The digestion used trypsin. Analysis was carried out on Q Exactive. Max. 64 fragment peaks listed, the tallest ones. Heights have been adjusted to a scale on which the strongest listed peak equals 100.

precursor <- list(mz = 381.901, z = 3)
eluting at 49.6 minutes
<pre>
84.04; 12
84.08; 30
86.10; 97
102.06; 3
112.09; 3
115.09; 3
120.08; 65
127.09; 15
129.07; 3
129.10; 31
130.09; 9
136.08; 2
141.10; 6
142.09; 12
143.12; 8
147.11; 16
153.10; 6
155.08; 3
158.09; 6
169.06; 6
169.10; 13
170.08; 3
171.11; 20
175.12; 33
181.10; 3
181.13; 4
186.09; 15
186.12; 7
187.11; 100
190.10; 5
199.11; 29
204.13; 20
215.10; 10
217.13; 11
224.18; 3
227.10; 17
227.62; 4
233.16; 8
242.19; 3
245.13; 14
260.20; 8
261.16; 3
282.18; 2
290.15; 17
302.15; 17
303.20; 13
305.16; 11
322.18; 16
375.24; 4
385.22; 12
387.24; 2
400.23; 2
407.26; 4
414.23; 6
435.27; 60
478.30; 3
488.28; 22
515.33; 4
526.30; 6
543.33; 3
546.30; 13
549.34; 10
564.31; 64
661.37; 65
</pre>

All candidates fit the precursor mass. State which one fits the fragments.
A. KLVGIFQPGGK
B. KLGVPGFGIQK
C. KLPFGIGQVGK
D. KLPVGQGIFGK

Option C. Count the b and y ions that match: 4 for A, 3 for B, 6 for C and 4 for D.

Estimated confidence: 0.99
Peak assignments: 84.04 = Q-NH3 immonium, 84.08 = K-NH3 immonium, 86.10 = L/I immonium, 120.08 = F immonium, 129.10 = y1-H2O, 130.09 = y1-NH3, 147.11 = y1, 186.12 = y2-H2O, 187.11 = y2-NH3, 204.13 = y2, 224.18 = b2-H2O, 242.19 = b2, 302.15 = internal PFG, 303.20 = y3, 414.23 = y4-NH3, 488.28 = y5, 515.33 = a5, 526.30 = b5-NH3, 543.33 = b5